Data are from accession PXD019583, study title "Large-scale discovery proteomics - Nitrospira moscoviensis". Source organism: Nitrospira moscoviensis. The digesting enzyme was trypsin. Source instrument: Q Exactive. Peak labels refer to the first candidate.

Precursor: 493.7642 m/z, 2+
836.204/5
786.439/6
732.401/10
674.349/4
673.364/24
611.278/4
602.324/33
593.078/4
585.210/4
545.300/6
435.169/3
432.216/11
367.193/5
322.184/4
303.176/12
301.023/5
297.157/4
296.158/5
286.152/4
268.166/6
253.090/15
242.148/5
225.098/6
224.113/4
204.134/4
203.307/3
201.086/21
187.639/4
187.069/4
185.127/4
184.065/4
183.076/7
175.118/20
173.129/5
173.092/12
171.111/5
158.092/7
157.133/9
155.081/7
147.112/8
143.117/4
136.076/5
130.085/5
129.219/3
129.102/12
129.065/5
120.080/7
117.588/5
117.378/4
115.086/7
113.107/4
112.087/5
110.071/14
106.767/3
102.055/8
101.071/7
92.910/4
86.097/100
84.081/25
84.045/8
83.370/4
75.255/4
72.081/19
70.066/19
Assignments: 175.118 [y1 +R] | 303.176 [y3 +GA] | 432.216 [y4 +E] | 545.300 [y5 +L] | 602.324 [y6 +G] | 673.364 [y7 +A] | 786.439 [y8 +L] | 201.086 [b2 +EA] | 158.092 [y1-NH3] | 286.152 [y3-NH3] | 183.076 [b2-H2O] | 296.158 [b3-H2O] | 367.193 [b4-H2O] | 102.055 [a1] | 173.092 [a2] | 101.071 [AG-CO internal] | 129.065 [AG internal] | 143.117 [GL-CO internal] | 157.133 [AL-CO internal] | 171.111 [GL internal] | 185.127 [AL internal] | 187.069 [EG internal] | 242.148 [LAG internal] | 84.045 [imm E-H2O] | 86.097 [imm L/I] | 112.087 [imm R-NH3]
Peptide matches: {"EALAGLEGAR": 0.99}
Mods: none
Share of listed intensity explained: 57%
Bond coverage: 7 of 9
Protein match: Putative chemiosmotic efflux system B protein C (NITMOv2_1929, A0A0K2GBM1)
Location: 331-340
Taxon: Nitrospira moscoviensis
Observed mass: 985.514 Da
Order not fixed by the main ion series: E1-A2, G8-A9